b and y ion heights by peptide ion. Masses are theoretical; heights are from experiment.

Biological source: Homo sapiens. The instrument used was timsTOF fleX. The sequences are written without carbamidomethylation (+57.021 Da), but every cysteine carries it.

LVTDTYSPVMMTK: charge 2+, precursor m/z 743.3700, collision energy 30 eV
248.160	67	y2
379.201	100	y3
429.234	64	b4
510.241	33	y4
530.282	30	b5
693.345	26	b6
706.363	48	y6
780.377	53	b7
793.395	63	y7
956.458	20	y8
976.499	49	b9
1057.506	36	y9
1172.533	64	y10
1238.580	7	b11
1273.580	55	y11
1339.627	44	b12

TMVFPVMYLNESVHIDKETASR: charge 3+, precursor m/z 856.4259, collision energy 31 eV
332.164	46	b3
460.246	54	y8(2+)
479.232	20	b4
528.775	71	y9(2+)
675.353	38	b6
743.368	58	y13(2+)
799.910	71	y14(2+)
881.439	61	b15(2+)
1045.023	100	y18(2+)
1118.557	22	y19(2+)
1155.612	58	y10
1168.091	64	y20(2+)
1233.611	48	y21(2+)

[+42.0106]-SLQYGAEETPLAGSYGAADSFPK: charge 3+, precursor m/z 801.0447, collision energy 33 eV
371.193	100	b3
534.256	88	b4
591.277	12	b5
593.293	81	y5
662.314	49	b6
664.330	70	y6
690.843	64	y14(2+)
735.367	57	y7
792.389	84	y8
905.928	73	y18(2+)
920.400	33	b8
955.452	64	y9
1015.971	94	y20(2+)
1042.484	50	y10
1080.000	67	y21(2+)
1099.505	65	y11
1170.543	37	y12
1481.727	43	y15

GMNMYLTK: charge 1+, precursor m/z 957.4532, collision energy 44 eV
303.112	99	b3
361.245	66	y3
434.153	60	b4
524.308	56	y4
597.216	100	b5
710.300	85	b6
811.348	83	b7

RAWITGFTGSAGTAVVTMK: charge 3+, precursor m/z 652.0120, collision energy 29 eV
467.251	86	b8(2+)
527.309	100	b4
577.338	32	y5
628.357	49	b5
648.375	100	y6
653.831	89	b13(2+)
685.378	70	b6
749.423	74	y7
788.418	34	b16(2+)
806.444	26	y8
832.446	51	b7
877.481	51	y9
933.494	58	b8
964.513	41	y10
990.516	9	b9
1021.535	31	y11

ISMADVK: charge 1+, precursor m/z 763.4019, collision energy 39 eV
332.164	72	b3
361.208	66	y3
403.201	52	b4
432.245	100	y4
518.228	70	b5
563.286	71	y5
617.296	97	b6
650.318	57	y6

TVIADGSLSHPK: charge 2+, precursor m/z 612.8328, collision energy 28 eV
244.166	75	y2
314.207	47	b3
668.373	53	y6
725.394	100	y7
840.421	28	y8
911.458	84	y9
1024.542	46	y10

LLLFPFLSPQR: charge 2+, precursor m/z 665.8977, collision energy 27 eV
227.175	34	b2
340.259	52	b3
400.230	40	y3
487.262	31	y4
487.328	45	b4
600.346	15	y5
731.449	10	b6
747.415	20	y6
844.468	100	y7
844.533	13	b7
931.565	8	b8
991.536	47	y8
1104.620	14	y9
1217.704	12	y10

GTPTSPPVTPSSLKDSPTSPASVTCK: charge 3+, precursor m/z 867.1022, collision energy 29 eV
357.177	76	b4
408.191	90	y3
444.209	100	b5
689.338	45	y13(2+)
733.380	74	b15(2+)
737.383	61	b8
762.381	54	y7
776.896	87	b16(2+)
838.430	47	b9
881.438	94	y17(2+)
950.461	63	y9
967.989	89	b20(2+)
1030.022	99	y20(2+)
1078.549	97	y21(2+)
1122.065	55	y22(2+)
1134.546	56	y11
1221.115	49	y24(2+)

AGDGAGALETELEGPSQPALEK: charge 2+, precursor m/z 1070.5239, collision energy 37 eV
557.329	39	y5
613.294	100	b8
742.337	97	b9
869.473	86	y8
926.494	56	y9
972.427	78	b11
1168.621	75	y11
1527.754	53	y14